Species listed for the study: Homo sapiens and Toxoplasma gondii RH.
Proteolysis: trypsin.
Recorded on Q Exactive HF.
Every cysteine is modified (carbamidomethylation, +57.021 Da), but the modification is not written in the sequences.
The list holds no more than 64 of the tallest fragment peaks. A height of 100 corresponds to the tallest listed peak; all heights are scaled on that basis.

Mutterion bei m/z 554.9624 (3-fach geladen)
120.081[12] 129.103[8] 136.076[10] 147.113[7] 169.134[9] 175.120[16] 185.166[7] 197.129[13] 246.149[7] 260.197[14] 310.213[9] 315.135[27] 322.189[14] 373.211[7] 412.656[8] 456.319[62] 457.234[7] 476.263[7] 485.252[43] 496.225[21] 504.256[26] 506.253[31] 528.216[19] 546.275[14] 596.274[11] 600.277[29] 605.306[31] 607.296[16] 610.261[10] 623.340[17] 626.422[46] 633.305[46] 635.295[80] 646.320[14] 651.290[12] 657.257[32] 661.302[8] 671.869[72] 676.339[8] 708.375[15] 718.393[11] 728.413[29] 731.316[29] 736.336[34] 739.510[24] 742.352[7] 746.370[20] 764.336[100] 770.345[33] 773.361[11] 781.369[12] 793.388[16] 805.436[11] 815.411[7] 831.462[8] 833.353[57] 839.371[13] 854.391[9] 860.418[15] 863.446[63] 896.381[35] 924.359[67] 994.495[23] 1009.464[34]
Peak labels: 764.34 (b5), 635.30 (b4), 924.36 (b6), 456.32 (y4), 626.42 (y6), 506.25 (b3), 739.51 (y7), 607.30 (a4), 260.20 (y2), 136.08 (immonium Y), 310.21 (internal PVI), 129.10 (y1-H2O), 147.11 (y1)
Putative IDs:
1. RWYEECLAVPVIK: 0.99
Modifications: only the fixed ones
Calculated monoisotopic mass: 1661.8599 Da
Precursor error: +3.3 ppm
Share of listed intensity explained: 31%
Backbone bonds with an ion: 8 of 12
Observed mass: 1661.865 Da
Order taken from the database: R1-Y3, A8-V9, P10-V11